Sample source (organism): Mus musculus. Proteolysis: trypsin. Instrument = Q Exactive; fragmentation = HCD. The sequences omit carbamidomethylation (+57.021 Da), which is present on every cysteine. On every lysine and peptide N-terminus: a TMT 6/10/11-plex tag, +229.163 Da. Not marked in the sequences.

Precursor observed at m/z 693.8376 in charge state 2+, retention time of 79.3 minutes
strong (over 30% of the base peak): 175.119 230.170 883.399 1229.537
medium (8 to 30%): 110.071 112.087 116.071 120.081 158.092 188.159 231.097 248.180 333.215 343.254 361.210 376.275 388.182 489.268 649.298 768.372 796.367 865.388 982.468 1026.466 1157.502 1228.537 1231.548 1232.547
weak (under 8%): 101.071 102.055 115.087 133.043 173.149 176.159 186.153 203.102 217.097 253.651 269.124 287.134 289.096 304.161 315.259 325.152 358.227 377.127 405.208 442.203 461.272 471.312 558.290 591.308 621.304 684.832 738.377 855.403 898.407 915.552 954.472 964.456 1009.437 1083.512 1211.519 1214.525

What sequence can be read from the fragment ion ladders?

In neutral form, the 2+ precursor at m/z 693.8376 has a mass of 1385.661 Da.

y ions: C-terminus first, starting mass water plus a proton (19.018):
y1 175.119: +156.101 = R
y2 304.161: +129.042 = E
y3 405.208: +101.047 = T
y5 591.308: +186.100 = a gap that fits S + V (order open)
y6 738.377: +147.069 = F
y7 898.407: +160.030 = C(+57.02)
y8 1026.466: +128.059 = Q
From: last y ion; to: whole peptide (MH+); difference: 360.20 = M with the terminal +229.16

Series: b; read from: N-terminus; start: a proton (1.007):
b1 361.210: +360.203 = M with the terminal +229.16
b2 489.268: +128.058 = Q
b3 649.298: +160.030 = C(+57.02)
b4 796.367: +147.069 = F
b5 883.399: +87.032 = S
b6 982.468: +99.069 = V
b7 1083.512: +101.044 = T
How far from the last b ion to MH+ minus water? 285.15 = a gap that fits E + R, or V + W (order open)

The matched peptide reads MQCFSVTER and has a calculated mass of 1385.663 Da.

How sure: 99%
Assignments: y1 +R 175.12, y2 +E 304.16, y3 +T 405.21, y5 +SV 591.31, y6 +F 738.38, y7 +C 898.41, y8 +Q 1026.47, b1 +M 361.21, b2 +Q 489.27, b3 +C 649.30, b4 +F 796.37, b5 +S 883.40, b6 +V 982.47, b7 +T 1083.51, y1-NH3 158.09, y2-NH3 287.13, y3-NH3 388.18, y8-NH3 1009.44, b5-H2O 865.39, b6-H2O 964.46, a1 333.22, a2 461.27, a3 621.30, a4 768.37, a5 855.40, a6 954.47, prec-H2O++ 684.83, TE-CO internal 203.10, TE internal 231.10, QC internal 289.10, immonium Q 101.07, immonium E 102.06, immonium R-NH3 112.09, immonium F 120.08, immonium C(cam) 133.04, cleaved tag 230.17